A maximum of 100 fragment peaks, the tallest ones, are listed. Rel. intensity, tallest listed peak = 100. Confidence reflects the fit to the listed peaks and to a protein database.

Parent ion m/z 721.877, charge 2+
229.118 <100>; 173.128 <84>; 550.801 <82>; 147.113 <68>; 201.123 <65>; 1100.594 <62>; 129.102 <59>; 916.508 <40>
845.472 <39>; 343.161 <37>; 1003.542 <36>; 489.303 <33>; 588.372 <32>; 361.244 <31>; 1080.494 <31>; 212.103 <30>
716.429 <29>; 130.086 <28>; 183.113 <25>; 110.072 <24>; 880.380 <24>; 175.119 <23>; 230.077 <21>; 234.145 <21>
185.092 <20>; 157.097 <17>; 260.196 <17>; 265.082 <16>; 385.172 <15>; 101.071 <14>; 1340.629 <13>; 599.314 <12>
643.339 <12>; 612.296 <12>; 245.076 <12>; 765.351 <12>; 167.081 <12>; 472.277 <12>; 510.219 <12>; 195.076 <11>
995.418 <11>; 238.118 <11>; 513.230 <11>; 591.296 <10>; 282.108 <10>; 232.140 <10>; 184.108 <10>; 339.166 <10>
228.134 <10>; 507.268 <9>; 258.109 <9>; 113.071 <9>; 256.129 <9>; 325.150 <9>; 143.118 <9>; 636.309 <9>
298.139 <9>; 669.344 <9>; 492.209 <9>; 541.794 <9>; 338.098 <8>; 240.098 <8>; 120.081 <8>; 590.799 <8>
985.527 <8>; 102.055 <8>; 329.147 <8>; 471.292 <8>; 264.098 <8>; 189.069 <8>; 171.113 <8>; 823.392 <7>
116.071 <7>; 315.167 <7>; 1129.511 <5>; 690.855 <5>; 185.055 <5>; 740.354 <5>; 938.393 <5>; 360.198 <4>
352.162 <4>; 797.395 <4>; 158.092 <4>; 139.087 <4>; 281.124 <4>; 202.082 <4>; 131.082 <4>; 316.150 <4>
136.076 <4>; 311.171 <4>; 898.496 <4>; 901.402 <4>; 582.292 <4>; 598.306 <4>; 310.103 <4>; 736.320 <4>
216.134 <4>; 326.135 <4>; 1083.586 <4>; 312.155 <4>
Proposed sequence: LDNPSAEQVQTIK - confident, 99%
PTMs: none
Elemental formula: C61H103N17O23
Monoisotopic mass: 1441.7413 Da
Backbone bonds with an ion: 11 of 12
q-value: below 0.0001
Neutral mass: 1441.739 Da
Order not shown by the fragments: L1-D2
Fragment ions: immonium Q = 101.071, immonium E = 102.055, y1-H2O = 129.102, y1-NH3 = 130.086, y1 = 147.113, int(PS-CO) = 157.097, int(PS-H2O) = 167.081, int(NP-CO) = 184.108, int(PS) = 185.092, a2 = 201.123, int(DN-CO) = 202.082, int(NP) = 212.103, int(QV) = 228.134, b2 = 229.118, int(DN) = 230.077, int(PSA-H2O) = 238.118, int(EQ-H2O) = 240.098, int(PSA) = 256.129, int(EQ) = 258.109, y2 = 260.196, a3 = 315.167, b3-H2O = 325.150, b3-NH3 = 326.135, int(AEQ) = 329.147, b3 = 343.161, y3 = 361.244, int(PSAE) = 385.172, y4-H2O = 471.292, y4-NH3 = 472.277, y4 = 489.303, b5-NH3 = 510.219, int(PSAEQ) = 513.230, y10-H2O++ = 541.794, y10++ = 550.801, y5 = 588.372, y11-NH3++ = 599.314, int(PSAEQV) = 612.296, y6 = 716.429, y7 = 845.472, y8-H2O = 898.496, y8 = 916.508, y9-H2O = 985.527, y9 = 1003.542, y10 = 1100.594

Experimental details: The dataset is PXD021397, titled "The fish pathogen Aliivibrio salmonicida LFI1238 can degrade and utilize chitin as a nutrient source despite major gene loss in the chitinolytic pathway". Sample species: Aliivibrio salmonicida LFI1238. Proteolysis was carried out with trypsin. Fragment spectra were generated by HCD and measured on Q Exactive.